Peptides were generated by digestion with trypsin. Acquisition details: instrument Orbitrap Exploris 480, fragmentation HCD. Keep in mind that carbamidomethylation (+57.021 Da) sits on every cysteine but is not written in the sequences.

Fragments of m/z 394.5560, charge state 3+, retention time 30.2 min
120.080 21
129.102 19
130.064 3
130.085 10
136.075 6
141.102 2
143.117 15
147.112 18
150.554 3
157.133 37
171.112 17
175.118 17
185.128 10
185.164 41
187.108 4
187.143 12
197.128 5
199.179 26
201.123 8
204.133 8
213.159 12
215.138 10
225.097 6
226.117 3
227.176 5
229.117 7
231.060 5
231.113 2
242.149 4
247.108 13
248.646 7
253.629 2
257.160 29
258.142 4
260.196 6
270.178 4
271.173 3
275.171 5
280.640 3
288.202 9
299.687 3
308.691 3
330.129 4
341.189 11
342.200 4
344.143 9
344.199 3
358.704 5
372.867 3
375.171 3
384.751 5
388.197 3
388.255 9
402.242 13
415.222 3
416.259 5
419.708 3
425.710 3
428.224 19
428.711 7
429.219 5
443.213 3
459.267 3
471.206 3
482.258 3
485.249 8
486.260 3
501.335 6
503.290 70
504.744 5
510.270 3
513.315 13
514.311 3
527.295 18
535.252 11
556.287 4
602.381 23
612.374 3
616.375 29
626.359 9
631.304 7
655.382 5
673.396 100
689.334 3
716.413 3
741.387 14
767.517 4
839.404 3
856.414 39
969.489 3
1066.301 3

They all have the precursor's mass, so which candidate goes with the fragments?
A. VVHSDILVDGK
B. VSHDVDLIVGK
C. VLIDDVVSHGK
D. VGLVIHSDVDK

The answer is C.

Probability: 99%
Matched peaks: y1-H2O = 129.10, y1-NH3 = 130.09, y1 = 147.11, a2 = 185.16, y2-NH3 = 187.11, y2 = 204.13, b2 = 213.16, internal DDV = 330.13, y3 = 341.19, internal LID = 342.20, internal IDD = 344.14, y8-H2O(2+) = 419.71, y4 = 428.22, y8(2+) = 428.71, internal IDDV = 443.21, y9(2+) = 485.25, y5-NH3 = 510.27, y5 = 527.30, y6 = 626.36, y7 = 741.39, y8 = 856.41, y9 = 969.49